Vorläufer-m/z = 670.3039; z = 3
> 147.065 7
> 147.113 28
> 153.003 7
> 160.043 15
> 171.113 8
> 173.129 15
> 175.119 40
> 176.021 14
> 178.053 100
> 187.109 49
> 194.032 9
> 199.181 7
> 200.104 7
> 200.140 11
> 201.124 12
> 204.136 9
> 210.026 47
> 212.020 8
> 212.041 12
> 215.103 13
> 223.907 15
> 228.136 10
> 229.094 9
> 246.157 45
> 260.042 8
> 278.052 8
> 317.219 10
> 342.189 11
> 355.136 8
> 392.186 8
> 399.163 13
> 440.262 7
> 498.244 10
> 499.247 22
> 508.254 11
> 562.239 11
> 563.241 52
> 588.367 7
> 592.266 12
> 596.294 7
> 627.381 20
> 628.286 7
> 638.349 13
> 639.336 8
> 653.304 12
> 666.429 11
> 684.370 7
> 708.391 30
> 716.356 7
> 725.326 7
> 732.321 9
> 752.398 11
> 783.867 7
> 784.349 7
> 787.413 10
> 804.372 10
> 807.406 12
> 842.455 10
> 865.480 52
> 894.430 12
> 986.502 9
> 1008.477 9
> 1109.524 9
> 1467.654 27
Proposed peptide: DVNNVENDTNSGNKFDAR
Match probability: 0.99
Other contenders: -
Molecular formula: C80H125N27O34 | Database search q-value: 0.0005 | Protein match: Diphthine--ammonia ligase (DPH6, Q12429) | Species: Saccharomyces cerevisiae | Precursor neutral mass: 2007.890 Da
Peak annotations:
ion	m/z
a(2)	187.109
y(2)	246.157
y(1)	175.119
y(13)	1467.654
b(2)	215.103
y(8)	894.430
y(7)	807.406
y(4)	508.254
y(9)	1008.477
y(10)	1109.524
y(13)-18^2	725.326
y(14)^2	783.867

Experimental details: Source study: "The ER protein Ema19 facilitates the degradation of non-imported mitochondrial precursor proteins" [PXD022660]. The study covers Chlamydomonas reinhardtii and Saccharomyces cerevisiae. Sample conditions: material: cell lysate; medium: full medium with 2% glucose; extract: GFP-Trap co-immunoprecipitation, on-bead tryptic digest. Proteolysis: trypsin. Instrument = Q Exactive HF. Fragments with a clear isotope pattern were recalculated as singly charged ions.